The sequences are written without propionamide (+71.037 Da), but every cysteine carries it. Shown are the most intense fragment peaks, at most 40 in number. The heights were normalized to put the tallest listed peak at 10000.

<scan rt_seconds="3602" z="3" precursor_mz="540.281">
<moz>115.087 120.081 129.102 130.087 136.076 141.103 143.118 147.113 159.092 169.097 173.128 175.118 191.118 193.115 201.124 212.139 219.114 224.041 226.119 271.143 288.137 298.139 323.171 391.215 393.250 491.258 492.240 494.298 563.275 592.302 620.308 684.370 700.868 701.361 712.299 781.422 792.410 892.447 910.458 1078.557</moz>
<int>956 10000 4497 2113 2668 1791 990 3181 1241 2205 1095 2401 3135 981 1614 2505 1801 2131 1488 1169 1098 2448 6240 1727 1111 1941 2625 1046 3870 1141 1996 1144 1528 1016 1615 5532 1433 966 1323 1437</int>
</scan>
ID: FAPPQPAEPW(kyn)TFVK
How sure: 90%
Other candidates: nothing close
PTMs: oxidation to kynurenine on W10 | Chemical formula: C79H111N17O20 | Calculated mass: 1617.8191 Da | Backbone bonds with an ion: 9 of 13 | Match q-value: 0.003 | Residues the ladder does not order: F1-A2, P3-Q5, F12-V13
Peak assignments:
120.081 immonium F
129.102 y1-H2O
130.087 y1-NH3
141.103 int(AP-CO)
147.113 y1
159.092 immonium W
169.097 int(AP)
191.118 a2
219.114 b2
226.119 int(PQ)
288.137 int(PW(kyn))
298.139 int(PAE)
323.171 int(PPQ)
391.215 y6 2+
393.250 y3
491.258 y8 2+
494.298 y4
620.308 int(PPQPAE)
684.370 y5
700.868 y12 2+
781.422 y6
892.447 y7-H2O
910.458 y7
1078.557 y9

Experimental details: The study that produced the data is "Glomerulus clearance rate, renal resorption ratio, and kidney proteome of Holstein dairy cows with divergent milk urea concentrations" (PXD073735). Origin (species): Bos taurus. Experimental condition: strain: German Holstein; material: kidney cortex and medulla; medium: total mixed ration, 15% crude protein. The peptides come from proteins digested with trypsin. Measurements were performed with Q Exactive HF as the instrument.